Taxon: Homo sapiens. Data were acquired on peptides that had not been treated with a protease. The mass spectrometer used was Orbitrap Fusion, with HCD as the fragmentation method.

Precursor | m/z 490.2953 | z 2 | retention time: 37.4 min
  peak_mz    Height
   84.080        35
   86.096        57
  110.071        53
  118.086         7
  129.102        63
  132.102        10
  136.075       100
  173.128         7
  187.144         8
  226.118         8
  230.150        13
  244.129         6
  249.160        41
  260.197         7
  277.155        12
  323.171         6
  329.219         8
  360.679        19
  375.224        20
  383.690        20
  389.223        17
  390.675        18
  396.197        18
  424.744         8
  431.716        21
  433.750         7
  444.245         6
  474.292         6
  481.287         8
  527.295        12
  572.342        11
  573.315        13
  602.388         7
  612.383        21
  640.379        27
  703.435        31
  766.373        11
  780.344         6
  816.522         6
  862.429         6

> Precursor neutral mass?
978.576 Da, obtained as 2 × (m/z − 1.00728).

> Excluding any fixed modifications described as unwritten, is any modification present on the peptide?
No.

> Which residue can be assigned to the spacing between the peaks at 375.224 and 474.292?
The spacing of 99.068 matches valine (V), whose residue mass is 99.068.

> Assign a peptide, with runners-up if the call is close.
YLTKVDKL - 99%

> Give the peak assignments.
132.102,y1
260.197,y2
375.224,y3
474.292,y4
602.388,y5
703.435,y6
816.522,y7
277.155,b2
424.744,b7^2
249.160,a2
481.287,p-18^2
230.150,int TK
244.129,int DK
329.219,int TKV
444.245,int TKVD
84.080,imm. K-17
86.096,imm. L/I
136.075,imm. Y

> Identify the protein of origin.
Clathrin heavy chain 1 (CLTC, Q00610), residues 1606 to 1613.

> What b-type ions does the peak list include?
b2 and b7.